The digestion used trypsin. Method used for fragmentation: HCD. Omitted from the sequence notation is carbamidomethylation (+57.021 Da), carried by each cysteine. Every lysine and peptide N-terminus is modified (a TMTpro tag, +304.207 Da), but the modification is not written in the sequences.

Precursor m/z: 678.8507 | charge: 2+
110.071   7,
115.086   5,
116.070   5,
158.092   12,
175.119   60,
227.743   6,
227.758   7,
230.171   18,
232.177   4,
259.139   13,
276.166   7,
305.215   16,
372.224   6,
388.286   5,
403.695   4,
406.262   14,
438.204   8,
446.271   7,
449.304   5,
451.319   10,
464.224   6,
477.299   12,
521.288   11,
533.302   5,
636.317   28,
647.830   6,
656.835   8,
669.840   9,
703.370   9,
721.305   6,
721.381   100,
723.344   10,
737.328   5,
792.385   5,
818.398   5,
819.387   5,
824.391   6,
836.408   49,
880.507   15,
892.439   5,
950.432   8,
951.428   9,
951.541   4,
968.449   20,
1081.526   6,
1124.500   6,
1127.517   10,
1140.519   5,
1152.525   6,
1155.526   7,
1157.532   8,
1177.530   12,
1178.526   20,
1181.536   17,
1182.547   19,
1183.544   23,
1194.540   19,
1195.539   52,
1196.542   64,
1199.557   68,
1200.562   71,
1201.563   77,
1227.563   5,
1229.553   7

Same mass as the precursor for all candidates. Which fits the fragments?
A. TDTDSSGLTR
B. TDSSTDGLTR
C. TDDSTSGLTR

Best fit: C

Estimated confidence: secure
Identified fragments: 721.381 [y(7)+], 175.119 [y(1)+], 836.408 [y(8)+], 636.317 [b(3)+], 968.449 [b(7)+], 305.215 [whole tag], 406.262 [b(1)+], 259.139 [y(2)-NH3+], 158.092 [y(1)-NH3+], 521.288 [b(2)+], 723.344 [b(4)+], 951.428 [y(9)+], 669.840 [precursor-H2O++], 703.370 [y(7)-H2O+], 950.432 [b(7)-H2O+], 446.271 [y(4)+], 276.166 [y(2)+], 824.391 [b(5)+], 372.224 [y(3)-NH3+], 1081.526 [b(8)+], 818.398 [y(8)-H2O+], 533.302 [y(5)+], 819.387 [y(8)-NH3+]